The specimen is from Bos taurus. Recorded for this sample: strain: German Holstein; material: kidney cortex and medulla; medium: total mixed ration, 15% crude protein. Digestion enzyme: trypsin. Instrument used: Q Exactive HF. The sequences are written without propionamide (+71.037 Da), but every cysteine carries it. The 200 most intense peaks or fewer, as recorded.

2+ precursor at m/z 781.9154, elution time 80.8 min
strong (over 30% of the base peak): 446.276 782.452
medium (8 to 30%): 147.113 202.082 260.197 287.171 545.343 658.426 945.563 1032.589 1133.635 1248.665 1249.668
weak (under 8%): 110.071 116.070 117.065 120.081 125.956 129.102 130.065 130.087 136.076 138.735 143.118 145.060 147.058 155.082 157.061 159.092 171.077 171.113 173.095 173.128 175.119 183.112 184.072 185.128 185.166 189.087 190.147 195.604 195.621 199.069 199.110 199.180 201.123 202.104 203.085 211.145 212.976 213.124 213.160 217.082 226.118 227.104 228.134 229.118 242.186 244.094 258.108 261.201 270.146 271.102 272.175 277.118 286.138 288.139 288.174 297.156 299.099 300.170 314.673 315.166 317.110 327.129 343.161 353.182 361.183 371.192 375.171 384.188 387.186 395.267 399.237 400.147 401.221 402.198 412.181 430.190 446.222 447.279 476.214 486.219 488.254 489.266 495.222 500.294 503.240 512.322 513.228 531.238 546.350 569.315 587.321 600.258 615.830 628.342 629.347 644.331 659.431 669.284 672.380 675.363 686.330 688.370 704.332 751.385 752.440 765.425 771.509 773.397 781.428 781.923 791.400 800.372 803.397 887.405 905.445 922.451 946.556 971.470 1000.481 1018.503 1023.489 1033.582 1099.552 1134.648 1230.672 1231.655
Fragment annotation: 147.113 -> y1, 260.197 -> y2, 446.276 -> y3, 545.343 -> y4, 658.426 -> y5, 771.509 -> y6, 945.563 -> y7, 1032.589 -> y8, 1133.635 -> y9, 1248.665 -> y10, 145.060 -> b2, 202.082 -> b3, 315.166 -> b4, 430.190 -> b5, 531.238 -> b6, 129.102 -> y1-H2O, 130.087 -> y1-NH3, 242.186 -> y2-H2O, 615.830 -> y10-H2O++, 184.072 -> b3-H2O, 297.156 -> b4-H2O, 412.181 -> b5-H2O, 513.228 -> b6-H2O, 600.258 -> b7-H2O, 1000.481 -> b10-H2O, 1099.552 -> b11-H2O, 117.065 -> a2, 287.171 -> a4, 402.198 -> a5, 773.397 -> precursor-NH3++, 143.118 -> internal-GL-CO, 171.077 -> internal-TS-H2O, 171.113 -> internal-GL, 185.166 -> internal-LV-CO, 189.087 -> internal-TS, 199.069 -> internal-DT-H2O, 201.123 -> internal-LD-CO, 213.160 -> internal-LV, 217.082 -> internal-DT, 228.134 -> internal-GGL, 229.118 -> internal-LD, 272.175 -> internal-WL-CO, 286.138 -> internal-GLD, 288.139 -> internal-CI, 300.170 -> internal-WL, 343.161 -> internal-GGLD, 375.171 -> internal-SCI, 387.186 -> internal-GLDT, 399.237 -> internal-LVW, 401.221 -> internal-CIL, 476.214 -> internal-TSCI, 488.254 -> internal-SCIL, 512.322 -> internal-ILVW, 159.092 -> immonium W, 203.085 -> b3 iso1, 261.201 -> y2 iso1, 288.174 -> a4 iso1, 447.279 -> y3 iso1, 546.350 -> y4 iso1, 659.431 -> y5 iso1, 1134.648 -> y9 iso1, 1249.668 -> y10 iso1
Putative IDs: {"SGGLDTSCILVWLK": "99%"}
Chemical formula: C70H115N17O21S; Precursor mass error: -0.7 ppm; Share of listed intensity explained: 58%; Species: Bos taurus; Specificity: one end was not made by the enzyme